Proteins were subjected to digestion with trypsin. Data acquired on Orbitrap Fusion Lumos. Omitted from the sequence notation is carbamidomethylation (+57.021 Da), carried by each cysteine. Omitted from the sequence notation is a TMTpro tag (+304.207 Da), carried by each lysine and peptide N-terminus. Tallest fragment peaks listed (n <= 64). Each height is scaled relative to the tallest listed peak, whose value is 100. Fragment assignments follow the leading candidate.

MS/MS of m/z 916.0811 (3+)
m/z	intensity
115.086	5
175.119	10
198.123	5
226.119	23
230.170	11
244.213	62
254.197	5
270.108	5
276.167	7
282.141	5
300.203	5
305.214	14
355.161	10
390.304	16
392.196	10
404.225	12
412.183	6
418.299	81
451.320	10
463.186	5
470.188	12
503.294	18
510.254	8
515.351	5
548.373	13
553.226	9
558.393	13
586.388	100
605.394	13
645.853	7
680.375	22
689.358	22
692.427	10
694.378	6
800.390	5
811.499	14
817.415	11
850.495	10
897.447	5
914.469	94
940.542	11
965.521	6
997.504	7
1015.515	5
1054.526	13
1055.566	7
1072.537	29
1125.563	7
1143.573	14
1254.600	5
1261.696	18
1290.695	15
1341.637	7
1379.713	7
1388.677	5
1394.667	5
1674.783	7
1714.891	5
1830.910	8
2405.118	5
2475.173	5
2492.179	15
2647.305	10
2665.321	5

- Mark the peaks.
  175.119 (y1), 198.123 (int(PQ-CO)), 226.119 (int(PQ)), 276.167 (y2), 305.214 (cleaved tag), 355.161 (int(PQE)), 390.304 (a1), 404.225 (y3), 412.183 (int(PQGE)), 418.299 (b1), 470.188 (int(PQED)), 503.294 (y4), 515.351 (b2), 558.393 (a3), 586.388 (b3), 689.358 (y6), 800.390 (y7-NH3), 811.499 (b5), 817.415 (y7), 897.447 (y8-NH3), 914.469 (y8), 940.542 (b6), 997.504 (y9-H2O), 1015.515 (y9), 1054.526 (y10-H2O), 1055.566 (b7), 1072.537 (y10), 1125.563 (y11-H2O), 1143.573 (y11), 1254.600 (y12-H2O), 1341.637 (y13-H3PO4)

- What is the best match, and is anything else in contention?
  LPAPQEDT[+79.9663]AS[+79.9663]EAGTPQGEVQTR (98%)

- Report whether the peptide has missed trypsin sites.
  Missed sites: 0.

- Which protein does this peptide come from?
  RNA-binding protein Raly (Raly, Q64012), residues 261 to 282.